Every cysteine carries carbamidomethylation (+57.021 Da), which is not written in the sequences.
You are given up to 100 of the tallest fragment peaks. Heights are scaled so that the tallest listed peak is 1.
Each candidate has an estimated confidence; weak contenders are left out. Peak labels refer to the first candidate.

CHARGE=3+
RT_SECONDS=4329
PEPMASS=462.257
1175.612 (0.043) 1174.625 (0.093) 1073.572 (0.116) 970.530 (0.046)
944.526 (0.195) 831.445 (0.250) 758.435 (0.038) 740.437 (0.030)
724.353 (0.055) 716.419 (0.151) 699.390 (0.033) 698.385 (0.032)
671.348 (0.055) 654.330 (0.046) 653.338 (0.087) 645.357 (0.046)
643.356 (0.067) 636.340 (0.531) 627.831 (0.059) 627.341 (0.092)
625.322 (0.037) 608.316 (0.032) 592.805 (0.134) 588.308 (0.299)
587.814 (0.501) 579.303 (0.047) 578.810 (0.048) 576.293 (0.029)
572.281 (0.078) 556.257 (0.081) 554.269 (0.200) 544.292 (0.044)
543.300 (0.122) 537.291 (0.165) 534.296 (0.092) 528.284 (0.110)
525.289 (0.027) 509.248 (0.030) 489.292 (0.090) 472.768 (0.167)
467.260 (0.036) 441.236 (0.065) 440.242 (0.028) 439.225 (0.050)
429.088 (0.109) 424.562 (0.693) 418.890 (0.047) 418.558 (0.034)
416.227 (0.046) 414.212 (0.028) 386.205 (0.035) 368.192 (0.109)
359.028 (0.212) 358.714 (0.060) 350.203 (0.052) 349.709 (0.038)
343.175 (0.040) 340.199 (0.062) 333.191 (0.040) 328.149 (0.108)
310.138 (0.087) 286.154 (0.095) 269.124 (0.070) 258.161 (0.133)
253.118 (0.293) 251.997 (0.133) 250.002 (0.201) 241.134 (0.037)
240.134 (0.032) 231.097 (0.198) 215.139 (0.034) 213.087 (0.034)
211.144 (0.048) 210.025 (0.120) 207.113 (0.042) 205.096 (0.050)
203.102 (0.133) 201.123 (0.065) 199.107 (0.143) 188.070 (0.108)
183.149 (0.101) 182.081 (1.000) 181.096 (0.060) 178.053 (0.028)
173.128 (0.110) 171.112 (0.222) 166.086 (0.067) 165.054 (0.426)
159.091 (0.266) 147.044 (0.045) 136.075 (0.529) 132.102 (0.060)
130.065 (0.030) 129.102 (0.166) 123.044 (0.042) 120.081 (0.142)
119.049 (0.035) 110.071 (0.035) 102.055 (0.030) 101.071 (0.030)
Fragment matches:
205.096 → y1 +W
333.191 → y2 +K
489.292 → y3 +R
716.419 → y5 +QV
358.714 → y5^2
831.445 → y6 +D
416.227 → y6^2
944.526 → y7 +L
472.768 → y7^2
1073.572 → y8 +E
537.291 → y8^2
1174.625 → y9 +T
587.814 → y9^2
636.340 → y10^2 +P
424.562 → y10^3
211.144 → b2 +IP
441.236 → b4 +TE
699.390 → y5-17
350.203 → y5-17^2
528.284 → y8-18^2
578.810 → y9-18^2
579.303 → y9-17^2
627.341 → y10-18^2
627.831 → y10-17^2
183.149 → a2
310.138 → int PTE-18
328.149 → int PTE
556.257 → int PTELD
101.071 → imm(Q)
102.055 → imm(E)
159.091 → imm(W)
Candidate: IPTELDQVRKW, probability 0.99
Monoisotopic mass: 1383.7510 Da; Matched intensity: 37%; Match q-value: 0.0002; Source protein: Eukaryotic translation initiation factor 3 subunit M (EIF3M, Q7L2H7); Protein positions: 140-150; Measured neutral mass: 1383.749 Da
Probable second peptide in the scan: WVGAGTVAY (2+), giving y1 182.081, y2 253.118, b2 286.154, b3 343.175, b4 414.212, b6 572.281, b7 671.348

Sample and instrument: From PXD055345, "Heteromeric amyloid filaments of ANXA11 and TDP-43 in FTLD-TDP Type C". The specimen is from Homo sapiens. Sample conditions: material: prefrontal cortex, sarkosyl-insoluble filament extract; clinical group: FTLD-TDP type C; extract: sarkosyl-insoluble, chymotrypsin digest; fraction: 4. Digestion: chymotrypsin. How were the spectra acquired? On Q Exactive Plus, using HCD.